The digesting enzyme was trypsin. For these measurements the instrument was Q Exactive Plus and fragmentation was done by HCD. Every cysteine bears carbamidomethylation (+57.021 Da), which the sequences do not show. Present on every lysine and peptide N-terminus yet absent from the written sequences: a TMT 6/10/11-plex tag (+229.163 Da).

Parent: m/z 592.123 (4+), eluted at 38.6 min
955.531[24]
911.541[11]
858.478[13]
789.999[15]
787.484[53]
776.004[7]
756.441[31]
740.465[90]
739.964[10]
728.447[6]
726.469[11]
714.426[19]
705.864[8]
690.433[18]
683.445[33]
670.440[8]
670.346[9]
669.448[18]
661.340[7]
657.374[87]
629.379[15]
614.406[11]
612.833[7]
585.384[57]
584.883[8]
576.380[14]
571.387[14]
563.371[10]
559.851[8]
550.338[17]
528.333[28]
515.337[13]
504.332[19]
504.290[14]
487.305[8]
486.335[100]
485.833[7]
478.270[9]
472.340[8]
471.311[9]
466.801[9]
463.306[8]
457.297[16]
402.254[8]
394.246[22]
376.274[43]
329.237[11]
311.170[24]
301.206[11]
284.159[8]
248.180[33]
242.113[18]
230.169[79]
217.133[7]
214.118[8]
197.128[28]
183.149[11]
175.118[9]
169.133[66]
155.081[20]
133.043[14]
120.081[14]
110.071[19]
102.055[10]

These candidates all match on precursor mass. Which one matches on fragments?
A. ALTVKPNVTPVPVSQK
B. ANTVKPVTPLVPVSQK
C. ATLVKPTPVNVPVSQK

ATLVKPTPVNVPVSQK, listed as C. b and y ions with a match: 11 for A, 9 for B and 15 for C.

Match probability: 99%
Fragment annotation:
230.169 → intact tag
284.159 → internal-PVS
301.206 → b1
311.170 → internal-PVN
376.274 → y1
394.246 → y5²⁺
402.254 → b2
486.335 → b5²⁺
487.305 → y2-NH3
504.332 → y2
515.337 → b3
550.338 → y8²⁺
576.380 → b7-H2O²⁺
585.384 → b7²⁺
614.406 → b4
683.445 → b9²⁺
690.433 → y4
740.465 → b10²⁺
787.484 → y5
789.999 → b11²⁺